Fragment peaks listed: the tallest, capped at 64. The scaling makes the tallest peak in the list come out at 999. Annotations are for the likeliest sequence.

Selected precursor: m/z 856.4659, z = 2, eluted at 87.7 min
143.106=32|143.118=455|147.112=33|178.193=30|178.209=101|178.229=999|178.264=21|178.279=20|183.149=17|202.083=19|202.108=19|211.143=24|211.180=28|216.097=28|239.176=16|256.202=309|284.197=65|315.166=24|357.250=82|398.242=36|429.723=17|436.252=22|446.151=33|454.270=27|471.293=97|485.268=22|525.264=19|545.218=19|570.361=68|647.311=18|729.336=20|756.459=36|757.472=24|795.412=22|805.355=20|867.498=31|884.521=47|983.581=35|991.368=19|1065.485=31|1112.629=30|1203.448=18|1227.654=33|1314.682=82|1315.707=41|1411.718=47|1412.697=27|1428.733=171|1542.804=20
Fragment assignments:
| m/z | ion |
|---|---|
| 147.11 | y1 |
| 357.25 | y3 |
| 471.29 | y4 |
| 570.36 | y5 |
| 756.46 | y7 |
| 884.52 | y8 |
| 983.58 | y9 |
| 1112.63 | y10 |
| 1227.65 | y11 |
| 1314.68 | y12 |
| 1428.73 | y13 |
| 284.20 | b2 |
| 398.24 | b3 |
| 485.27 | b4 |
| 729.34 | b6 |
| 454.27 | y4-NH3 |
| 867.50 | y8-NH3 |
| 1411.72 | y13-NH3 |
| 143.12 | a1 |
| 256.20 | a2 |
| 183.15 | internal PI-CO |
| 202.08 | internal NS |
| 211.14 | internal PI |
| 216.10 | internal QS |
| 315.17 | internal INS |
| 446.15 | internal NSDE |
Best hit: [Carbamidomethyl]-IINSDEVQSVVNPIK
Assignment confidence: leaning, 65%
Observed mass: 1710.917 Da

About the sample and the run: The specimen is from Arabidopsis thaliana. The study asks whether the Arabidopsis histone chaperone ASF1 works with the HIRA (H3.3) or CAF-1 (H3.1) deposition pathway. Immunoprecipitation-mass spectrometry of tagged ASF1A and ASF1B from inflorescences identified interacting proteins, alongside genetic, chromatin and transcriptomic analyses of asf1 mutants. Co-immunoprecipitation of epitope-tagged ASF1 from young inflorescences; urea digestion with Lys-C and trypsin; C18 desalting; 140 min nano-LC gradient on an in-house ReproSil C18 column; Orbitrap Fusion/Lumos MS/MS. Sample details: strain: Col-0; method: IP-MS, 140 min gradient, Orbitrap. enzyme=trypsin. Fragmentation: HCD.